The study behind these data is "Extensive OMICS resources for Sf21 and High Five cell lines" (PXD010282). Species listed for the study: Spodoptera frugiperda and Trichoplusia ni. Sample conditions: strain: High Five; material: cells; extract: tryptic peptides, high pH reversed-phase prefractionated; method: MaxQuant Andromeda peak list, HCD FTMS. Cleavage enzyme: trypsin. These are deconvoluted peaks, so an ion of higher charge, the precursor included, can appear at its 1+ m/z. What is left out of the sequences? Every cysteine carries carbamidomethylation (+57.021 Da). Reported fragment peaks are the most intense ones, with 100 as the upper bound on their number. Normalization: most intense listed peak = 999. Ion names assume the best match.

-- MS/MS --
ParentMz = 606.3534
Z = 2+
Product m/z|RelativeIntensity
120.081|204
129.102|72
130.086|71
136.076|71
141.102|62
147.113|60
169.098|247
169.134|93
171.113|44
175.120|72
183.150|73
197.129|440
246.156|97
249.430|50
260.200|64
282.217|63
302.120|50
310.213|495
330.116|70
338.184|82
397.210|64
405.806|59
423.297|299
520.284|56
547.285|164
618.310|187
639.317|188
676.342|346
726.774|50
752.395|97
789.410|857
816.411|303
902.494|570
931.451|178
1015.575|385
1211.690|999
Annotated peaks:
mz,ion
902.494,y6
310.213,b3
197.129,b2
1015.575,y7
169.134,a2
175.120,y1
282.217,a3
Putative peptide: VPLWKEQRR [90%]
Mods: none
Calculated monoisotopic mass: 1210.6935 Da
Explained intensity: 29%
Cleavages seen: 3 of 8
Protein: Cytochrome P450 4C1-like (LOC113491622, A0A7E5V8B3)
Location: 59-67
Precursor neutral mass: 1210.692 Da